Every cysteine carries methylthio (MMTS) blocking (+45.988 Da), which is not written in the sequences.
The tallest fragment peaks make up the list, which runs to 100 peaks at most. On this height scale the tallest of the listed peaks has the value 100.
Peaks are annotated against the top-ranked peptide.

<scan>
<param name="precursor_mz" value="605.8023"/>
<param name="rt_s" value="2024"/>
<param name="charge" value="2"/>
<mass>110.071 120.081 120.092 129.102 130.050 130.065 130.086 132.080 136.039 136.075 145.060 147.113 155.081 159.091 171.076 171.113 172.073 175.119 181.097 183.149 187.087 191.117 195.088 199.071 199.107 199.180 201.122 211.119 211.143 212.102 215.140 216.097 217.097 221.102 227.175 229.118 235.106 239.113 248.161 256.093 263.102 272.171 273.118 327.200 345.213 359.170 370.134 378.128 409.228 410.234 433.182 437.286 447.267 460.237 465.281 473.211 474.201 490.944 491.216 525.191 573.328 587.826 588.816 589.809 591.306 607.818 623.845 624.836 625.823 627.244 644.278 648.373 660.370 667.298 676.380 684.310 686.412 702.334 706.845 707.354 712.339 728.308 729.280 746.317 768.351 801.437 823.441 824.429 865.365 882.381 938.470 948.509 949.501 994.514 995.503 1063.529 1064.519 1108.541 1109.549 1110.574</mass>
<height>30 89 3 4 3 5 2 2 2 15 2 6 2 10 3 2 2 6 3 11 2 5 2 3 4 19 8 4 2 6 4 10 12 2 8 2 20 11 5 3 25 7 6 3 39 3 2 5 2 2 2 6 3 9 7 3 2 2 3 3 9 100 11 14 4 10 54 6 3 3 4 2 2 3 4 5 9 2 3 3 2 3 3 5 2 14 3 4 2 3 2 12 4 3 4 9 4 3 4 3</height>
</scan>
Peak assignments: y1 +K = 147.11 | y2 +T = 248.16 | y3 +P = 345.21 | y4 +D = 460.24 | y5 +L = 573.33 | y6 +I = 686.41 | y7 +D = 801.44 | y8 +F = 948.51 | y9 +D = 1063.53 | b2 +FD = 263.10 | b4 +FD = 525.19 | y1-H2O = 129.10 | y1-NH3 = 130.09 | y3-H2O = 327.20 | a2 = 235.11 | internal-DFD = 378.13 | internal-DFDI = 491.22 | imm F = 120.08
Call: FDFDILDPTK
ID confidence: 99%
PTMs: none; Elemental formula: C57H83N11O18; Calculated mass: 1209.5918 Da; Precursor mass error: -1.4 ppm; Precursor neutral mass: 1209.590 Da; Peptide ends: one end was not made by the enzyme; Order taken from the database: none

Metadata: Protease: trypsin. Acquisition: HCD on Orbitrap Exploris 480.